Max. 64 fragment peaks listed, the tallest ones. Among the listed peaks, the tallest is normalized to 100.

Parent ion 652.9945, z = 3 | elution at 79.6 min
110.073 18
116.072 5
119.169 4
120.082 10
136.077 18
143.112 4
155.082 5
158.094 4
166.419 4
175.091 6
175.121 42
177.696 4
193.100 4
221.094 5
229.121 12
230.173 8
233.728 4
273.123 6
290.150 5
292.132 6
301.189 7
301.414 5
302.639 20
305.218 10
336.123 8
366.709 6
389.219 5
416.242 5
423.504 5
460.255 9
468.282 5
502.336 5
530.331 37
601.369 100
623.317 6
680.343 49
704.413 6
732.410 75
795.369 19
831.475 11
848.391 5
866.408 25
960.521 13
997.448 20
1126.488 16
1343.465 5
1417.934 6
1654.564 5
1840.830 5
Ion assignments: {"175.121": "y1 +R", "290.150": "y2 +D", "389.219": "y3 +V", "460.255": "y4 +A", "623.317": "y5 +Y", "680.343": "y6 +G", "795.369": "y7 +D", "866.408": "y8 +A", "997.448": "y9 +M", "1126.488": "y10 +E", "530.331": "b3 +(+304.21)-PGA", "601.369": "b4 +A", "732.410": "b5 +M", "831.475": "b6 +V", "960.521": "b7 +E", "158.094": "y1-NH3", "273.123": "y2-NH3", "848.391": "y8-H2O", "502.336": "a3", "704.413": "a5", "193.100": "internal GY-CO", "221.094": "internal GY", "229.121": "internal VE", "292.132": "internal GYA", "336.123": "internal DGY", "136.077": "imm Y", "305.218": "whole tag"}
Top hit: (+304.21)-PGAAMVEMADGYAVDR (very strong, 99%)
Calculated mass: 1955.9406 Da; Mass error: +10.8 ppm; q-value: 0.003; Protein match: Heterogeneous nuclear ribonucleoprotein L (Hnrnpl, Q8R081); Residues: 416-431; Measured neutral mass: 1955.962 Da; Residues the ladder does not order: P1-A3

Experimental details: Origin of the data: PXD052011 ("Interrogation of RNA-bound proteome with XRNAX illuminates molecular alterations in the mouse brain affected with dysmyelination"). The sample material stems from Mus musculus. The protein sample was treated with trypsin for digestion. The measurements used Q Exactive HF-X as the mass spectrometer and HCD for fragmentation.